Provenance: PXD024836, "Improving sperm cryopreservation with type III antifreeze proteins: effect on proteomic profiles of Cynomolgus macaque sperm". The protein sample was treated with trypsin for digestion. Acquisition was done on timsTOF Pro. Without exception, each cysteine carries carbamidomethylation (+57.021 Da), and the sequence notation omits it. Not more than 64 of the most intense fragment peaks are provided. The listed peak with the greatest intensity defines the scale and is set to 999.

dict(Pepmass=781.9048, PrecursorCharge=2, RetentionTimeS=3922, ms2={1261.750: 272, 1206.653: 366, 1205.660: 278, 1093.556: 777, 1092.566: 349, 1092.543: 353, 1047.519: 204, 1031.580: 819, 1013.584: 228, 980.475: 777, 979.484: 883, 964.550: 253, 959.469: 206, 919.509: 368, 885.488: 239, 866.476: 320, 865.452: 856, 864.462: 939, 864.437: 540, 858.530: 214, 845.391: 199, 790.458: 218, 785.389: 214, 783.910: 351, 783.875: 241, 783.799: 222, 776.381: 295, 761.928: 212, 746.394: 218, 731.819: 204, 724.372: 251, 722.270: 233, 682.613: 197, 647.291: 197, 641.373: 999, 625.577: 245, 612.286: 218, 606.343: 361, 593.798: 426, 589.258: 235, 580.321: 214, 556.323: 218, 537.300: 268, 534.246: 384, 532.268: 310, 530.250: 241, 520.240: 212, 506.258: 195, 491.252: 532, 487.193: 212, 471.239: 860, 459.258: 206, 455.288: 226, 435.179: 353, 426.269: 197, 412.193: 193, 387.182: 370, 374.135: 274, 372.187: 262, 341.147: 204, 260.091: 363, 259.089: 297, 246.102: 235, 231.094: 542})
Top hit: EEVLLDPYIASWK (99%)
Precursor error: -5.0 ppm | Cleavages seen: 7 of 12 | Observed mass: 1561.795 Da
What each peak is:
| m/z | ion |
|---|---|
| 231.094 | a_2 |
| 259.089 | b_2 |
| 455.288 | int(EVLL) |
| 471.239 | b_4 |
| 491.252 | y_4 |
| 864.462 | y_7 |
| 959.469 | b_8 |
| 979.484 | y_8 |
| 1092.566 | y_9 |
| 1205.660 | y_10 |
| 1206.653 | y_10 isotope |